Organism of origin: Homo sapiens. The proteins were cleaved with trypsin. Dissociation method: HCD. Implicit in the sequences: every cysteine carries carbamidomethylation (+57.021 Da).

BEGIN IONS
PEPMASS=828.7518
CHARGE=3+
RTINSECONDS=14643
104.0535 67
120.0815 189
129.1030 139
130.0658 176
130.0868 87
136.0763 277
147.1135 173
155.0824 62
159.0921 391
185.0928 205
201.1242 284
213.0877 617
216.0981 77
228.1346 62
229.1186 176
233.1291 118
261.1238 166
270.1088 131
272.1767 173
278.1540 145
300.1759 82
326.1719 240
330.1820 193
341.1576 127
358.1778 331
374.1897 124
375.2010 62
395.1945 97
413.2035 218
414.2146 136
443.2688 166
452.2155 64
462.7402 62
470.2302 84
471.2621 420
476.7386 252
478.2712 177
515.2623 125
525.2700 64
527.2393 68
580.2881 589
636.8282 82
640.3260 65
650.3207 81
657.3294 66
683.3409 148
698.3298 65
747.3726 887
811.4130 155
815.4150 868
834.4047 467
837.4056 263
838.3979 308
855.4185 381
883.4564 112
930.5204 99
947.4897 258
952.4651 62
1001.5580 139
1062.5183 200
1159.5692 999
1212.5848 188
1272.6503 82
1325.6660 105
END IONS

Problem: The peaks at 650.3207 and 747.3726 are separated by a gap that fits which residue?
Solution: gap=97.0519; residue=proline (P); residue mass=97.0528

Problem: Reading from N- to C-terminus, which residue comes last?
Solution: Residue: lysine (K).

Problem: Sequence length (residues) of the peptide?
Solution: 22 amino acid residues.

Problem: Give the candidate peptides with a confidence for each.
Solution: WLNTPGWPPYLPDLSPGDSLMK, 0.99

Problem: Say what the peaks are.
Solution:
104.05 imm(M)
129.10 y1-H2O
130.09 y1-NH3
136.08 imm(Y)
147.11 y1
155.08 internal PG
159.09 imm(W)
185.09 internal SP
201.12 internal LS
213.09 internal PD
216.10 internal NT
228.13 internal LN
229.12 internal DL
261.12 y2-NH3
270.11 internal PGD
272.18 a2
278.15 y2
326.17 internal LPD
358.18 internal PPY
374.19 y7²⁺
413.20 internal PDLS
414.21 b3
471.26 internal PPYL
478.27 y4
515.26 b4
580.29 y11²⁺
636.83 y12²⁺
650.32 y6
683.34 internal PPYLPD
698.33 internal PGWPPY
747.37 y7
815.42 y15²⁺
834.40 y8
837.41 b7-H2O
838.40 b7-NH3
855.42 b7
947.49 y9
952.47 b8
1062.52 y10
1159.57 y11
1212.58 b10
1272.65 y12
1325.67 b11

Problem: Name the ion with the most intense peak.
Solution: The peak at m/z 1159.5692 is the ion y11, which here means the last 11 residues (PDLSPGDSLMK), charge 1+.